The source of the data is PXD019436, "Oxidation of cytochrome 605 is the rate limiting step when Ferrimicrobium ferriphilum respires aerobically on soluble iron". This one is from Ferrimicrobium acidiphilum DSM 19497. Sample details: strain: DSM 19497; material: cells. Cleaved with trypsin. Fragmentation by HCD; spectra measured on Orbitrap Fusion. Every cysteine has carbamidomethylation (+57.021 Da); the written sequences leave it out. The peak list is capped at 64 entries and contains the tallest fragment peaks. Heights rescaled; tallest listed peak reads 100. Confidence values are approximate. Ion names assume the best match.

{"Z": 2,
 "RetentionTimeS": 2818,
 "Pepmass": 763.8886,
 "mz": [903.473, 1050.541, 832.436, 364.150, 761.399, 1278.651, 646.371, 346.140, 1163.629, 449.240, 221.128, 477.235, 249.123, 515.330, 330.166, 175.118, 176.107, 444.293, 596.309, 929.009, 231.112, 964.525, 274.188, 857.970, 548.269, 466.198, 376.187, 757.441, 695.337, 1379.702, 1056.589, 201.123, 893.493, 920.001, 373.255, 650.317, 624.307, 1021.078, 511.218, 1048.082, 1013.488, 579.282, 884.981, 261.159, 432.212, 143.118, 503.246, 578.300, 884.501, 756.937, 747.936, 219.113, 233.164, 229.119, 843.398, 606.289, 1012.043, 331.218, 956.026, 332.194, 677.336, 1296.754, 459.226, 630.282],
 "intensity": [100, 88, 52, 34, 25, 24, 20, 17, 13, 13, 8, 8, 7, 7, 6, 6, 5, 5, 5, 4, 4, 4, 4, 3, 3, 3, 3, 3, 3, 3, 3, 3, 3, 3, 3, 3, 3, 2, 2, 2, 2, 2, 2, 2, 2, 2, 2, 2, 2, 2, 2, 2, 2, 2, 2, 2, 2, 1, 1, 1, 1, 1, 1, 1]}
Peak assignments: y(1) at 175.12; int DL-CO at 201.12; int FA at 219.11; a(2) at 221.13; int DL at 229.12; b(2)-H2O at 231.11; int LF-CO at 233.16; b(2) at 249.12; int LF at 261.16; y(2) at 274.19; int TDL at 330.17; int LFA at 332.19; b(3)-H2O at 346.14; b(3) at 364.15; y(3) at 373.26; int DLF at 376.19; y(4) at 444.29; a(4) at 449.24; b(4)-H2O at 459.23; b(4) at 477.24; y(5) at 515.33; a(5) at 596.31; b(5)-H2O at 606.29; b(5) at 624.31; y(6) at 646.37; b(6)-H2O at 677.34; b(6) at 695.34; y(7) at 761.40; y(8) at 832.44; y(9) at 903.47; y(10) at 1050.54; y(11) at 1163.63; y(12) at 1278.65; y(13) at 1379.70
Call: FTDLFAADMAAVVR
Match probability: 99%
Modifications: none; Formula: C69H107N17O20S; Theoretical neutral mass: 1525.7599 Da; Precursor mass error: +1.8 ppm; Intensity explained: 87%; Backbone bonds with an ion: 13 of 13; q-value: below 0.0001; From protein: Adenylosuccinate synthetase (purA, A0A0D8FY96); Species: Ferrimicrobium acidiphilum